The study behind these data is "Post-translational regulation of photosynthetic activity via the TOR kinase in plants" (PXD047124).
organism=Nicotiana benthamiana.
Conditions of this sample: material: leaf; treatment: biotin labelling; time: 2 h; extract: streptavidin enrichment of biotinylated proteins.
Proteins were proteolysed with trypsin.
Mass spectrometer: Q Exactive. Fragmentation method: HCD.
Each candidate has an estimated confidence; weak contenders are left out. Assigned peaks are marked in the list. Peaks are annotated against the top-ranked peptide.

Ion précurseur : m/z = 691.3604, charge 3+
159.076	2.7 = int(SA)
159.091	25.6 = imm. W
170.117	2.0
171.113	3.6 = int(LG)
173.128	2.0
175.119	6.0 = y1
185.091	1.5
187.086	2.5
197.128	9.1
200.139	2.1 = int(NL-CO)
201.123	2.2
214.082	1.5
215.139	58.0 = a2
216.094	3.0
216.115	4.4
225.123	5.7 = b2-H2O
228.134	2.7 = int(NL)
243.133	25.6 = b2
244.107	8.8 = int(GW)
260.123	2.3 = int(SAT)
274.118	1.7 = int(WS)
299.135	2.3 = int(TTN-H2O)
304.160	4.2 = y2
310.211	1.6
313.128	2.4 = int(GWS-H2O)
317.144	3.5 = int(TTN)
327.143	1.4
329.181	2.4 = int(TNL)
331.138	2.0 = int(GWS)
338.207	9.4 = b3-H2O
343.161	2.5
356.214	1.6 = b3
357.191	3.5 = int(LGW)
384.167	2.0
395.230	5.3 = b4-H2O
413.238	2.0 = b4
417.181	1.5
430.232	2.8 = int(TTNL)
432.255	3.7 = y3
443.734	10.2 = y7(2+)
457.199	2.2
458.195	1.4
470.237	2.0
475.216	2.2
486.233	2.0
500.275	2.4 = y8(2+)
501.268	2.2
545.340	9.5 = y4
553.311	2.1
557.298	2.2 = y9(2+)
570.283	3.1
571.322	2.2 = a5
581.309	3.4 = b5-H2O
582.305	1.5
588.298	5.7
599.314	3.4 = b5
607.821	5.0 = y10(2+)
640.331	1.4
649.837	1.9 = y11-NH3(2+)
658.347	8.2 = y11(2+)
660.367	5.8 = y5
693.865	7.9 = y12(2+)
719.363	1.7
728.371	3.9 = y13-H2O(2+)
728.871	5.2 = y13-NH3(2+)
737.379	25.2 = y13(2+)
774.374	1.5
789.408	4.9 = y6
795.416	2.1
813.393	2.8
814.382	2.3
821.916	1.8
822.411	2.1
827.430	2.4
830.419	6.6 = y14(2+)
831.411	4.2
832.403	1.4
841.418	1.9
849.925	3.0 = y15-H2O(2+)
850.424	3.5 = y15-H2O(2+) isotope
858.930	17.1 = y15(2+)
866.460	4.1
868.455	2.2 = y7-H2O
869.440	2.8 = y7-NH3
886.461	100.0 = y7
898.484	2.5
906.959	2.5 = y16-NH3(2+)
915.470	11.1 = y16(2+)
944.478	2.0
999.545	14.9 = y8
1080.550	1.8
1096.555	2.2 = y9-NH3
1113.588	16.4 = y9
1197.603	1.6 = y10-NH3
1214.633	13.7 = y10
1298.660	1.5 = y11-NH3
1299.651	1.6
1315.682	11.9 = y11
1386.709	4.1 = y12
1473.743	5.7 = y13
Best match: EILGWSATTNLPEDLKER
Certainty: 0.99
Theoretical neutral mass: 2071.0586 Da | Error: +0.4 ppm | Share of listed intensity explained: 84% | Bonds covered: 16 of 17 | Stretches of unproven order: E1-I2